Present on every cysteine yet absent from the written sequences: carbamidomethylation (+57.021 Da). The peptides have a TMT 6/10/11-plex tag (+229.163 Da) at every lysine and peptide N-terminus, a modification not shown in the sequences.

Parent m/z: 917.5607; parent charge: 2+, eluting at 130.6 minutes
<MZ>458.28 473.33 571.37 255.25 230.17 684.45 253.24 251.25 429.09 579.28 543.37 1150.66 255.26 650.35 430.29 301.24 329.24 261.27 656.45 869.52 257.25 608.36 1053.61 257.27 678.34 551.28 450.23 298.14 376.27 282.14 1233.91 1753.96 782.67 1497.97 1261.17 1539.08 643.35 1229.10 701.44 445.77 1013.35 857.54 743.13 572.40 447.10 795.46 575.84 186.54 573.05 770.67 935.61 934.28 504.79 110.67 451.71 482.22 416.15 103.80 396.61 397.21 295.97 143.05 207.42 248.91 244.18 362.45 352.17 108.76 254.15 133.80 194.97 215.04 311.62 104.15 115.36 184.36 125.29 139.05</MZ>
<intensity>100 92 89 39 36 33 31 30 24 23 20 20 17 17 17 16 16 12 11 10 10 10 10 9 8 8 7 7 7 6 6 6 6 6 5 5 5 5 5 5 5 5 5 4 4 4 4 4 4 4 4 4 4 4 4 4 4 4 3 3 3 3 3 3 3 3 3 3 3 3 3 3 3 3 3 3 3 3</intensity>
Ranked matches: {"VELIPPSPAEVPK": 0.99}
Chemical formula: C80[13C]8H146N16[15N]2O23 | Calculated mass: 1833.1017 Da | Precursor error: +2.8 ppm | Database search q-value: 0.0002 | Protein match: ATP synthase subunit g (A0A3Q2EH72) | Location: 36-48 | Neutral mass: 1833.107 Da | Stretches of unproven order: P6-S7, P8-A9
Peak assignments: 458.28 (b2), 473.33 (y2), 571.37 (b3), 230.17 (cleaved tag), 684.45 (b4), 579.28 (int PPSPAE), 543.37 (a3), 1150.66 (y9), 430.29 (a2), 301.24 (a1), 329.24 (b1), 656.45 (a4), 869.52 (y6), 1053.61 (y8), 450.23 (int PPSPA), 298.14 (int PAE), 376.27 (y1), 282.14 (int PPS), 701.44 (y4), 572.40 (y3), 575.84 (y9^2+), 482.22 (int PSPAE), 397.21 (int PAEV)

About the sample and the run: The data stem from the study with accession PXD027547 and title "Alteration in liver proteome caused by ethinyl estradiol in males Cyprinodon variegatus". The sample comes from Cyprinodon variegatus. Sample details: run type: fraction series; material: liver; sex: male; TMT mix: 5 ethinyl estradiol 100 ng/L pools and 5 solvent control (DMSO) pools; time: 7 days exposure. The digesting enzyme was trypsin. Data were collected on LTQ Orbitrap Elite.